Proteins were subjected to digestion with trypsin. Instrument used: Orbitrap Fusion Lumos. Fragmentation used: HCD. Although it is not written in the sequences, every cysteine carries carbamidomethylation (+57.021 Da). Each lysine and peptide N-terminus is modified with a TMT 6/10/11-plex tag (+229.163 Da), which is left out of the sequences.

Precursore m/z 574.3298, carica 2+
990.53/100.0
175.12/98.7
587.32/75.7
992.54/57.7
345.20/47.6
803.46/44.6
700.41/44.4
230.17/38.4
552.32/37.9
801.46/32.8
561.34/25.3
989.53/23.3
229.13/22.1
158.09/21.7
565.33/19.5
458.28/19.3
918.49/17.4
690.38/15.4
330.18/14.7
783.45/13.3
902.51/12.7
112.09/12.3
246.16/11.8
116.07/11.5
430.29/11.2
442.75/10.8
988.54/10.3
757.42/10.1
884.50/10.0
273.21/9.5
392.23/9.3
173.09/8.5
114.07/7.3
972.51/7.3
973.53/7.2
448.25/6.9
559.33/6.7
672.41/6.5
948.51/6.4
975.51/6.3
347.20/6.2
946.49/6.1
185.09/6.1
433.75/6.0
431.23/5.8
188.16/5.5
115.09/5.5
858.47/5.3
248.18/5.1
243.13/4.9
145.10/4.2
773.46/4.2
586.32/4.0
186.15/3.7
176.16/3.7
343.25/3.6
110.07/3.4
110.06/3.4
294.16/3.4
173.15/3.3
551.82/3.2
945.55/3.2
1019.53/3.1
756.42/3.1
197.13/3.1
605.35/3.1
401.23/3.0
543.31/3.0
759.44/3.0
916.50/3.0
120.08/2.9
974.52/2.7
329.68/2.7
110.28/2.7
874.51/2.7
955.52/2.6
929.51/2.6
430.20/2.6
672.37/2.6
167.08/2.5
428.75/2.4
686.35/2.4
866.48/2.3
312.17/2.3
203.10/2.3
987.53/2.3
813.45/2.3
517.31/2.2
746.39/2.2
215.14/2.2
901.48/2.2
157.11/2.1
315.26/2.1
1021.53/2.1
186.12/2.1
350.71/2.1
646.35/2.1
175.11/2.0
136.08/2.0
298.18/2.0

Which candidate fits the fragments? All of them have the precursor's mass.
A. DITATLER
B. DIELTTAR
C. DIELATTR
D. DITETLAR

Answer: B
For the b and y ions, the match counts are 7 for A, 13 for B, 10 for C and 9 for D.

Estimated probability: 99%
Peak annotations:
175.12 y1
246.16 y2
347.20 y3
448.25 y4
561.34 y5
690.38 y6
803.46 y7
345.20 b1
458.28 b2
587.32 b3
700.41 b4
801.46 b5
902.51 b6
157.11 y1-H2O
158.09 y1-NH3
229.13 y2-NH3
330.18 y3-NH3
431.23 y4-NH3
672.37 y6-H2O
783.45 b5-H2O
884.50 b6-H2O
955.52 b7-H2O
430.29 a2
559.33 a3
672.41 a4
773.46 a5
874.51 a6
565.33 p-H2O++
145.10 internal TA-CO
173.09 internal TA
185.09 internal TT-H2O
197.13 internal LT-H2O
203.10 internal TT
215.14 internal LT
243.13 internal IE
112.09 imm R-NH3
230.17 cleaved tag